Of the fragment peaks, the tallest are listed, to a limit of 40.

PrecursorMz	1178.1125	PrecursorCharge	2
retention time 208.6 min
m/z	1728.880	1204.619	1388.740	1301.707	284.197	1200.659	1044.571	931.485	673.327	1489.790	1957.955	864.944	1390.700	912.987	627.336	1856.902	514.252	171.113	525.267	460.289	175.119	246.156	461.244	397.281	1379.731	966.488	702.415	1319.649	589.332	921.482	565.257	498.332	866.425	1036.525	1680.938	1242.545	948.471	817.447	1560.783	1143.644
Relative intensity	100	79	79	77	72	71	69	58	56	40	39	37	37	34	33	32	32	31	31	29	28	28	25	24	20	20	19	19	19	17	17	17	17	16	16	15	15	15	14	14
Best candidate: DVGLELPAGLADPQLTSITSDSR
Match confidence: highly likely
Chemical formula: C100H167N27O38
Theoretical neutral mass: 2354.1965 Da
Intensity explained: 33%
Cleavages seen: 8 of 22
Fragment matches: 175.119 -> y1, 514.252 -> b5, 525.267 -> internal-PAGLAD, 565.257 -> y5, 627.336 -> b6, 864.944 -> y17^2+, 866.425 -> y8, 921.482 -> y18^2+, 1204.619 -> y11, 1319.649 -> y12, 1489.790 -> b15, 1560.783 -> y15, 1728.880 -> y17

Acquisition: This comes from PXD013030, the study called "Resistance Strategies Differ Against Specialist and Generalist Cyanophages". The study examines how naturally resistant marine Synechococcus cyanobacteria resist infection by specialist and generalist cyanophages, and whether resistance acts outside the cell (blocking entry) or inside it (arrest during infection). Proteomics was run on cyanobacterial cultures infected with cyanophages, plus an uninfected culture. Conditions of this sample: organism: Synechococcus; treatment: cyanophage infection. The proteins underwent trypsin digestion. Mass spectrometer Q Exactive, fragmentation HCD.